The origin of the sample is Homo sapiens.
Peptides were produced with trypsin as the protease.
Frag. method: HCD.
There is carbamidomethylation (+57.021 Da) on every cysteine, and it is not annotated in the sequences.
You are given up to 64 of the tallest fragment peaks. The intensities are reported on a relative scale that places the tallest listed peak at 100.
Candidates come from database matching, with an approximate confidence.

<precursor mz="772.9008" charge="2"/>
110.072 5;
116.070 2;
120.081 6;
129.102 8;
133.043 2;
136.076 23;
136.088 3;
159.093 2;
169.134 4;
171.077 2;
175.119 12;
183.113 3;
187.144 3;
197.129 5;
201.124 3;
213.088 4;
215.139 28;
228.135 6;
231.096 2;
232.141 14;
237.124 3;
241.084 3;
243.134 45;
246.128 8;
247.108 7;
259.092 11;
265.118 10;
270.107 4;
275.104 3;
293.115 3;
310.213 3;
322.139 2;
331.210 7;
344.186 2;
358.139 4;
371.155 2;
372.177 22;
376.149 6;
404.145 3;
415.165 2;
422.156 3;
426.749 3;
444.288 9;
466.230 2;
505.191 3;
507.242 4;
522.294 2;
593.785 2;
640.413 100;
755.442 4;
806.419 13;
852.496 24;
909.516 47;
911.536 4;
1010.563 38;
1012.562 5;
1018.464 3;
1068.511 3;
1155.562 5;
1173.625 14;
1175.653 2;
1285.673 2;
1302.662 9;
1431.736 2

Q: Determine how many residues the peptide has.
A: Residues: 14.

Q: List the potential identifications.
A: IEEYTGPDPVLVGR, 99%

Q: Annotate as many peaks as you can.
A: 640.41 y6; 909.52 y9; 243.13 b2; 1010.56 y10; 215.14 a2; 852.50 y8; 136.08 imm Y; 372.18 b3; 1173.63 y11; 232.14 y2; 175.12 y1; 259.09 internal EE; 265.12 internal YT; 1302.66 y12; 444.29 y4; 331.21 y3; 247.11 internal YT-H2O; 197.13 internal PV; 169.13 internal PV-CO; 755.44 y7; 213.09 internal PD; 270.11 internal GPD; 293.12 internal EY; 241.08 internal EE-H2O; 404.15 internal EEY-H2O; 422.16 internal EEY; 426.75 y8²⁺; 275.10 internal EY-H2O; 310.21 internal PVL; 237.12 internal YT-CO; 231.10 internal EE-CO; 344.19 a3; 522.29 internal PDPVL; 371.16 internal TGPD; 322.14 internal YTG

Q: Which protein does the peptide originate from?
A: Cadherin-11 (CDH11, P55287), residues 63 to 76.

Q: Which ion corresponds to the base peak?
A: The peak at m/z 640.413 is assigned to y6, which represents the last 6 residues (PVLVGR), charge 1+.